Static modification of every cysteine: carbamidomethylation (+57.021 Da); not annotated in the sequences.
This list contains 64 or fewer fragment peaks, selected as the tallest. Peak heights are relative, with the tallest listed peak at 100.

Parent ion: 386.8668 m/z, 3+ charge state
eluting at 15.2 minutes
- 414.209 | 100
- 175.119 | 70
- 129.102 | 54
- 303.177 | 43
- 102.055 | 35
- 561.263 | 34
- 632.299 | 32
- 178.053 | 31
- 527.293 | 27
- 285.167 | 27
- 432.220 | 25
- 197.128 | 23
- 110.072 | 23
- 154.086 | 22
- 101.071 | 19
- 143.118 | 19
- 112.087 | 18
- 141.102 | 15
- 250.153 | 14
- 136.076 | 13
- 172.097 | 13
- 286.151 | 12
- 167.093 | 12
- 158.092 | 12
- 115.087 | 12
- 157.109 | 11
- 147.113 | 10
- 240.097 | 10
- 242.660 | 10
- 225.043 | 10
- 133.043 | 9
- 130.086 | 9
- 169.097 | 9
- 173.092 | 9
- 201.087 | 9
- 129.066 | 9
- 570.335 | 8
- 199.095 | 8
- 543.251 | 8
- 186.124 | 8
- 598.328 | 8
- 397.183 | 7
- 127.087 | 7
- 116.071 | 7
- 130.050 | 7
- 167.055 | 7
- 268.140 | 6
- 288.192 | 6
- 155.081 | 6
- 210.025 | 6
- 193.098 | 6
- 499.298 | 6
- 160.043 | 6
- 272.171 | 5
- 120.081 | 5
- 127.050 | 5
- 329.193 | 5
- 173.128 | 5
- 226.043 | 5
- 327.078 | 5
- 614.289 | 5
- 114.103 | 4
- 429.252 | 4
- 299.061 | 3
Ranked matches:
#1 RQEIAEEQR 0.99
Mods: none; Chemical formula: C46H79N17O18; Calculated monoisotopic mass: 1157.5789 Da; Cleavages seen: 7 of 8
Fragment matches: y1 = 175.12, y2 = 303.18, y3 = 432.22, y4 = 561.26, y5 = 632.30, b2 = 285.17, b3 = 414.21, b4 = 527.29, b5 = 598.33, y1-H2O = 157.11, y1-NH3 = 158.09, y2-NH3 = 286.15, y4-H2O = 543.25, y5-H2O = 614.29, b2-NH3 = 268.14, b3-NH3 = 397.18, b3-NH3^2 = 199.10, a4 = 499.30, a5 = 570.34, internal AE-CO = 173.09, internal AE = 201.09, immonium Q = 101.07, immonium E = 102.06, immonium R-NH3 = 112.09

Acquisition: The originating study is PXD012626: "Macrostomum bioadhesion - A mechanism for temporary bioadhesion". Sampled organism(s): Macrostomum lignano. Sample details: strain: DV1; material: adhesive footprints. Protease used: trypsin. Spectra were acquired by HCD fragmentation; the instrument was Q Exactive.